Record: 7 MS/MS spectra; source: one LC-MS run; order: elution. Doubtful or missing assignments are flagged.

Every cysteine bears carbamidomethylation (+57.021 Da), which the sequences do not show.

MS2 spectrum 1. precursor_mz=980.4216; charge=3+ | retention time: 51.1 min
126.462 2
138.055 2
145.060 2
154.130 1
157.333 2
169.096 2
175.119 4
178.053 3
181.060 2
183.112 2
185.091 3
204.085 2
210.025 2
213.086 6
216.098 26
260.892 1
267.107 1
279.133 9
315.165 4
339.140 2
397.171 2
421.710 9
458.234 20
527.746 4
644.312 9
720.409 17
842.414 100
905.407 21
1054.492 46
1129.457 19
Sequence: SQVMDTEHSNPPDSGSSGAPDPTWGPER picked at isotope +1 (90%)
Fragment matches: internal SG 145.060 | internal AP 169.096 | y1+ 175.119 | internal PD-CO 185.091 | internal PD 213.086 | b2+ 216.098 | internal EH 267.107 | b3+ 315.165 | internal HSN 339.140 | internal PPDS 397.171 | y7++ 421.710 | y4+ 458.234 | y9++ 527.746 | y5+ 644.312 | y7+ 842.414 | y18++ 905.407 | y9+ 1054.492 | b10+ 1129.457

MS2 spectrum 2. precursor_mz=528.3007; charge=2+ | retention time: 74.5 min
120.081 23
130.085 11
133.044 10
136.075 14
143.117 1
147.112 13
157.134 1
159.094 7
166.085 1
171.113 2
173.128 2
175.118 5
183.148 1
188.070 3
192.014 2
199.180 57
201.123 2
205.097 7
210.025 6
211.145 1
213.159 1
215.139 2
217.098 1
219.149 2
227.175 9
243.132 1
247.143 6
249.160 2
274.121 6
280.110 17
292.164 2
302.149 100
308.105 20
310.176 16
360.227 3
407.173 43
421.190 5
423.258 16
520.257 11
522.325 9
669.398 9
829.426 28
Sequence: LLCFVLYK (99%)
Fragment matches: imm F 120.081 | y1-NH3+ 130.085 | imm C(cam) 133.044 | imm Y 136.075 | y1+ 147.112 | a2+ 199.180 | internal VL 213.159 | internal FV-CO 219.149 | b2+ 227.175 | internal FV 247.143 | internal LC 274.121 | internal CF-CO 280.110 | y2-H2O+ 292.164 | internal CF 308.105 | y2+ 310.176 | internal FVL 360.227 | internal CFV 407.173 | internal LCF 421.190 | y3+ 423.258 | internal LCFV 520.257 | y4+ 522.325 | y5+ 669.398 | y6+ 829.426

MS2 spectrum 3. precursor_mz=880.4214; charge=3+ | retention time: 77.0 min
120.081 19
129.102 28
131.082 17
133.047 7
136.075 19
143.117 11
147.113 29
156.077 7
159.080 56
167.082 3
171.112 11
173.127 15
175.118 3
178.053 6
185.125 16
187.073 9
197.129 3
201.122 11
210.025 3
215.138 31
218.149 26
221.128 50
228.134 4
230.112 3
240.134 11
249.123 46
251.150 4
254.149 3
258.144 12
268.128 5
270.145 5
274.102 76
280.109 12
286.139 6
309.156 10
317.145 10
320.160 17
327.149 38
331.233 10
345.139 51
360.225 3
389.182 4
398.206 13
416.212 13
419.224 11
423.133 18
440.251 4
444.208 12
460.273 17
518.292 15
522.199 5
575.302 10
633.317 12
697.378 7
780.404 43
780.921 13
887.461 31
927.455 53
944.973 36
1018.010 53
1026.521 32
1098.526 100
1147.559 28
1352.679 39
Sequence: SADAVCFDVDSTVIREEGIDELAK (90%)
Fragment matches: imm F 120.081 | y1-H2O+ 129.102 | a2+ 131.082 | y1+ 147.113 | y2-NH3+ 201.122 | y2+ 218.149 | b3+ 274.102 | internal DAV 286.139 | a4+ 317.145 | y3+ 331.233 | b4+ 345.139 | a5+ 416.212 | internal CFD 423.133 | b5+ 444.208 | y4+ 460.273 | internal VCFD 522.199 | y5+ 575.302 | y14++ 780.404 | y16++ 887.461 | y17++ 944.973 | y19++ 1098.526

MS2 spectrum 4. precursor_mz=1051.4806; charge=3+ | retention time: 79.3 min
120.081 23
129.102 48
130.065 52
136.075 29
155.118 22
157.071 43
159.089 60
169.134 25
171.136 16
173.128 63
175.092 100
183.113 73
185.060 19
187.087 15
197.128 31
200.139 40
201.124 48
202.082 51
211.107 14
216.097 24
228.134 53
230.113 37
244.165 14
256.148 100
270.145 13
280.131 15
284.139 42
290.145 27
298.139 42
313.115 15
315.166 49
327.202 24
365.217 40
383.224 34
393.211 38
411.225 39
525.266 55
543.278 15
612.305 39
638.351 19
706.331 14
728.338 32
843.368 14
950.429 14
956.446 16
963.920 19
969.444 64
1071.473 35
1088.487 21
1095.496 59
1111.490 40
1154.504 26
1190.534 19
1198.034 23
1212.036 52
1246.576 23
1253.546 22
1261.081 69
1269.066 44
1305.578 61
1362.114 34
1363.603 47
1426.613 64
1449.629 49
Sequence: TQCTFKNTEINFQLGEEFEETSIDDR picked at isotope +1 (60%)
Fragment matches: imm F 120.081 | b2+ 230.113 | y2+ 290.145 | y6+ 706.331 | b16++ 956.446 | y9+ 1111.490

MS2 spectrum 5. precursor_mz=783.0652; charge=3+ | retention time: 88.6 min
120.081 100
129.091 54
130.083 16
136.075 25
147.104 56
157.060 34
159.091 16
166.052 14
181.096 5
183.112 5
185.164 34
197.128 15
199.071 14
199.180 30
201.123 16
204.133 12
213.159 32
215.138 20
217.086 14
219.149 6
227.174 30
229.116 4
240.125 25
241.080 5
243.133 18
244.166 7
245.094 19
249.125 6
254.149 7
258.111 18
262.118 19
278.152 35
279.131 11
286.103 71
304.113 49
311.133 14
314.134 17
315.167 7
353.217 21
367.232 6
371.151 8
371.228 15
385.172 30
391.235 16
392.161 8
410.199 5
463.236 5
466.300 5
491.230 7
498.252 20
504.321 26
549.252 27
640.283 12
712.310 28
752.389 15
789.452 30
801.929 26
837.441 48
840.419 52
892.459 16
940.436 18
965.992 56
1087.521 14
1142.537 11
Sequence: SSEIEQAVQSLDRN[Deamidated]GIDLLMK (90%)
Fragment matches: y1-NH3+ 130.083 | b2-H2O+ 157.060 | y2+ 278.152 | b3-H2O+ 286.103 | b3+ 304.113 | y3+ 391.235 | y4+ 504.321 | y13++ 752.389 | y7+ 789.452 | y14++ 801.929 | y15++ 837.441 | y16-H2O++ 892.459 | y17++ 965.992

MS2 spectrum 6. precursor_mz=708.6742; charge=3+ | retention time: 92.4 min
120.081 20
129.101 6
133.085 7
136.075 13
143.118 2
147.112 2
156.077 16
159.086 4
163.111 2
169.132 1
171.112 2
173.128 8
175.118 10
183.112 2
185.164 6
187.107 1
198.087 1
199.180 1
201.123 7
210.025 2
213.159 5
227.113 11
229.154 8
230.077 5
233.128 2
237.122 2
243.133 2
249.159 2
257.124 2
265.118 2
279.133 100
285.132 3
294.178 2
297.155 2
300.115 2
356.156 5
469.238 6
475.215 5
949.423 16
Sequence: TGFQQMAQGLLSETYLEAH (90%)
Fragment matches: imm F 120.081 | imm Y 136.075 | y1+ 156.077 | y2+ 227.113 | internal AQG 257.124 | y3+ 356.156 | y4+ 469.238 | y8++ 475.215 | b9+ 949.423

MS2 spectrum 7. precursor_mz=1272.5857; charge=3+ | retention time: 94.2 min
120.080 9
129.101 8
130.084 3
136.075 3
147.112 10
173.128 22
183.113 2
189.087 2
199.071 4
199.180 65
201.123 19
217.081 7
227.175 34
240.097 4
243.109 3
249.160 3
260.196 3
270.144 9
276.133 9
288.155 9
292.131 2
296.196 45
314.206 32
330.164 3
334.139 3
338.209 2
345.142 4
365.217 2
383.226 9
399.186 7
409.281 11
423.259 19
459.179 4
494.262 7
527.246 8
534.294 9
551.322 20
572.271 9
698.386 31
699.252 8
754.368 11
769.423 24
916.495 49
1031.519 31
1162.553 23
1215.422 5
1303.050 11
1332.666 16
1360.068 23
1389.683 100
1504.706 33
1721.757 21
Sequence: LISLSEQNLVDCSHAQGNQGCN[Deamidated]GGLMDFAFQYIK (90%)
Fragment matches: imm F 120.080 | y1-H2O+ 129.101 | y1-NH3+ 130.084 | imm Y 136.075 | y1+ 147.112 | internal IS-CO 173.128 | internal IS-H2O 183.113 | internal SE-CO 189.087 | internal SE-H2O 199.071 | a2+ 199.180 | internal IS 201.123 | internal SE 217.081 | b2+ 227.175 | internal QN 243.109 | y2+ 260.196 | internal SLS-H2O 270.144 | internal FQ 276.133 | internal SLS 288.155 | internal QY 292.131 | b3-H2O+ 296.196 | b3+ 314.206 | internal LSE 330.164 | internal DFA 334.139 | internal SEQ 345.142 | b4-H2O+ 409.281 | y3+ 423.259 | internal SEQN 459.179 | y4-NH3+ 534.294 | y4+ 551.322 | y5+ 698.386 | y6+ 769.423 | y7+ 916.495 | y8+ 1031.519 | y9+ 1162.553 | y11+ 1332.666 | y24++ 1360.068 | y12+ 1389.683 | y13+ 1504.706 | y15+ 1721.757

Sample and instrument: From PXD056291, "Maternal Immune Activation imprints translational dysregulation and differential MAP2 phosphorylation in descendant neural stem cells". Sampled organism(s): Mus musculus. Sample conditions: material: neural stem cell line from fetal forebrain. Proteins were digested with trypsin. The data come from Q Exactive.